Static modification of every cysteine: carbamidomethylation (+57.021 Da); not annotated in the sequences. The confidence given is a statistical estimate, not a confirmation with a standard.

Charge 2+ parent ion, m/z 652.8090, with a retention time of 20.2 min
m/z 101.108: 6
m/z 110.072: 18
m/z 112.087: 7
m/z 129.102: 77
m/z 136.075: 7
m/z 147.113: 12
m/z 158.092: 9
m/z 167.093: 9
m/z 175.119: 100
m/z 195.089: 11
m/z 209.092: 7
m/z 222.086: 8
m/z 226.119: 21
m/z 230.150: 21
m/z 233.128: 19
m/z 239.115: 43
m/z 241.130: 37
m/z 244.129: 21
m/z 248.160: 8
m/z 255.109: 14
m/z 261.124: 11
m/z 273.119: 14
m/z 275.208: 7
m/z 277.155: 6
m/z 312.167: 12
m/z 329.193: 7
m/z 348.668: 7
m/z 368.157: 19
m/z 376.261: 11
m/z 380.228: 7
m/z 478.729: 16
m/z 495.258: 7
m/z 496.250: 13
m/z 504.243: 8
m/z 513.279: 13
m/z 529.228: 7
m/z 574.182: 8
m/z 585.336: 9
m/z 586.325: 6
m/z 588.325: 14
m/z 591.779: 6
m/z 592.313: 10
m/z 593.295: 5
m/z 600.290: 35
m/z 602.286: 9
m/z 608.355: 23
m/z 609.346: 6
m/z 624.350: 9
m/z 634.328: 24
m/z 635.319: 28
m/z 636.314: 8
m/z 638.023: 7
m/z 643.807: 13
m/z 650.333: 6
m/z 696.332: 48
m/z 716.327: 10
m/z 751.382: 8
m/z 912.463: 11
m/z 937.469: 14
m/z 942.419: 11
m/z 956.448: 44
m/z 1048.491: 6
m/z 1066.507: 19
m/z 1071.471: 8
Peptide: THEWTHHQTK - 0.99
Mods: none
Monoisotopic mass: 1303.6058 Da
Mass error: -1.8 ppm
Explained intensity: 30%
Bonds covered: 8 of 9
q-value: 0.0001
Organism: Homo sapiens
Residues whose order the peaks leave open: H7-Q8
Marked peaks: K immonium = 101.108 | H immonium = 110.072 | y1-H2O = 129.102 | y1 = 147.113 | y2-H2O = 230.150 | b2 = 239.115 | y2 = 248.160 | b3 = 368.157 | y4-NH3 = 496.250 | y4 = 513.279 | b8^2 = 529.228 | y9^2 = 602.286 | prec-H2O^2 = 643.807 | y5 = 650.333 | y6 = 751.382 | y7 = 937.469 | y8-H2O = 1048.491 | y8 = 1066.507

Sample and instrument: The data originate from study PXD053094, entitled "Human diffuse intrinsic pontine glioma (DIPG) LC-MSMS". The sample material stems from Homo sapiens. Conditions of this sample: material: anti-Flag immunoprecipitate from whole-cell lysate; extract: Flag affinity pull-down, SDS-PAGE gel bands. Protease for the digest: trypsin. MS instrument: Q Exactive HF | fragmentation: HCD.